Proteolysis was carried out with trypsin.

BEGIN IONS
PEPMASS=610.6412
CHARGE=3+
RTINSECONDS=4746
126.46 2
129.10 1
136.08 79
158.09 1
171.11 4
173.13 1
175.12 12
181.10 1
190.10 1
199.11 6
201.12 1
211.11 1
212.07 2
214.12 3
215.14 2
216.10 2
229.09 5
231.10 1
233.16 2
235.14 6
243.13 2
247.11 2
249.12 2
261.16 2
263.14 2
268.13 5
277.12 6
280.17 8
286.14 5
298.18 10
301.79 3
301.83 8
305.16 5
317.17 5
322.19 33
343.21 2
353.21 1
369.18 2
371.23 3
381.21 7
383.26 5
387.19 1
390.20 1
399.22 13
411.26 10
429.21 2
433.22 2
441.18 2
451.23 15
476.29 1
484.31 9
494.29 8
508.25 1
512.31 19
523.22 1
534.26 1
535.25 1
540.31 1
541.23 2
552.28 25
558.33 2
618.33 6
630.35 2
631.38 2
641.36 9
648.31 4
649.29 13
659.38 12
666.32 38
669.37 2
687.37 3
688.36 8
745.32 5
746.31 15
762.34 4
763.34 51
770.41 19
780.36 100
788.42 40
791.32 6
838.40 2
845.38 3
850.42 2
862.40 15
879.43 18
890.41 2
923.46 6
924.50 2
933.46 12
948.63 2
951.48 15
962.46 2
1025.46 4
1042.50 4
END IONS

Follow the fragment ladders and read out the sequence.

The 3+ precursor at m/z 610.6412 corresponds to a neutral mass of 1828.902 Da.

y series read C-terminus first; origin at water plus a proton (19.018):
y1 175.12: +156.10 = R
y2 322.19: +147.07 = F
y3 451.23: +129.04 = E
y4 552.28: +101.05 = T
y5 666.32: +114.04 = N
y6 780.36: +114.04 = N
y7 879.43: +99.07 = V
y8 1042.50: +163.07 = Y
What remains between the final y ion and the whole peptide (MH+)? 787.41 = a stretch that the mass alone does not identify

The b series is read from the N-terminus and starts from a proton (1.007):
b2 199.11: +198.10 = a gap that fits P + T (order open)
b3 286.14: +87.03 = S
b4 399.22: +113.08 = L/I
b5 512.31: +113.09 = L/I
b6 659.38: +147.07 = F
b7 788.42: +129.04 = E
b8 951.48: +163.06 = Y

That gives [198.10]SLLFEYVNNTEFR; these steps do not settle the rest. Read L as L or I.

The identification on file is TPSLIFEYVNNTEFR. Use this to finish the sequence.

TP weighs 198.100, for the gap of 198.10.
Total: 1828.900 Da calculated, 1828.902 Da from the precursor.

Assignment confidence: 99%
Annotated peaks:
* 175.12 = y1
* 322.19 = y2
* 451.23 = y3
* 552.28 = y4
* 666.32 = y5
* 780.36 = y6
* 879.43 = y7
* 1042.50 = y8
* 199.11 = b2
* 286.14 = b3
* 399.22 = b4
* 512.31 = b5
* 659.38 = b6
* 788.42 = b7
* 951.48 = b8
* 158.09 = y1-17
* 305.16 = y2-17
* 433.22 = y3-18
* 534.26 = y4-18
* 535.25 = y4-17
* 648.31 = y5-18
* 649.29 = y5-17
* 763.34 = y6-17
* 862.40 = y7-17
* 181.10 = b2-18
* 268.13 = b3-18
* 381.21 = b4-18
* 494.29 = b5-18
* 641.36 = b6-18
* 770.41 = b7-18
* 933.46 = b8-18
* 171.11 = a2
* 371.23 = a4
* 484.31 = a5
* 631.38 = a6
* 173.13 = int SL-28
* 201.12 = int SL
* 214.12 = int VN
* 216.10 = int NT
* 229.09 = int NN
* 231.10 = int TE
* 233.16 = int IF-28
* 235.14 = int YV-28
* 249.12 = int FE-28
* 261.16 = int IF
* 263.14 = int YV
* 277.12 = int FE
* 280.17 = int PSL-18
* 298.18 = int PSL
* 390.20 = int IFE
* 411.26 = int PSLI
* 429.21 = int VNNT
* 558.33 = int PSLIF
* 687.37 = int PSLIFE
* 136.08 = Imm-Y